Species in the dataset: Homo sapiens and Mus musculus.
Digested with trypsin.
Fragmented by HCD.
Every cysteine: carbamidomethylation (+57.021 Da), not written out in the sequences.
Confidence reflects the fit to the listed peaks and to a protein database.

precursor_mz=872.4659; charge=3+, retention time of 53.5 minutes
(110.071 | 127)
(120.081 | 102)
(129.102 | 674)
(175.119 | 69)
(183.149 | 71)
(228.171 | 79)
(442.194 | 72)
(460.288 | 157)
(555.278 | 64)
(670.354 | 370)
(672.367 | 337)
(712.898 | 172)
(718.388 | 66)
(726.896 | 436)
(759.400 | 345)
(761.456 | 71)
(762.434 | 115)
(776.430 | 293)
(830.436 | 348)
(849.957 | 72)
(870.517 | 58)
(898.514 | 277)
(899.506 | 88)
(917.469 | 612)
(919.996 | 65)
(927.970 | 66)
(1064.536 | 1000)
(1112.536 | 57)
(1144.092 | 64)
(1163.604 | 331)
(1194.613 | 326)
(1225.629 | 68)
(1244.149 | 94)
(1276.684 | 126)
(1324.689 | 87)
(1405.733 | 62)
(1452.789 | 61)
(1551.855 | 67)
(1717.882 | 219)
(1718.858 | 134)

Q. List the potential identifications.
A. KVTSVVFHPSQELVFSASPDATIR
Conf.: 99%
Could also be: -

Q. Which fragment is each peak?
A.
- 1064.54: y10
- 917.47: y9
- 726.90: b13 2+
- 670.35: b12 2+
- 830.44: y8
- 759.40: y7
- 672.37: y6
- 1163.60: y11
- 1194.61: y22 2+
- 776.43: b14 2+
- 898.51: b8
- 1717.88: y16
- 460.29: y4
- 110.07: imm(H)
- 1276.68: y12
- 120.08: imm(F)
- 1244.15: y23 2+
- 228.17: b2
- 442.19: PSQE internal
- 849.96: b15 2+
- 761.46: b7
- 175.12: y1
- 1551.86: b14
- 927.97: y17 2+
- 718.39: b13-NH3 2+
- 920.00: b17-H2O 2+
- 1144.09: y21 2+
- 555.28: PSQEL internal
- 1405.73: y13
- 1452.79: b13
- 870.52: a8

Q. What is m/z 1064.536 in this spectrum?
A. m/z 1064.536 = y10; the last 10 residues (FSASPDATIR), charge 1+.

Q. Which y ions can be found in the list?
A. y1, y4, y6, y7, y8, y9, y10, y11, y12, y13, y16, y17, y21, y22 and y23.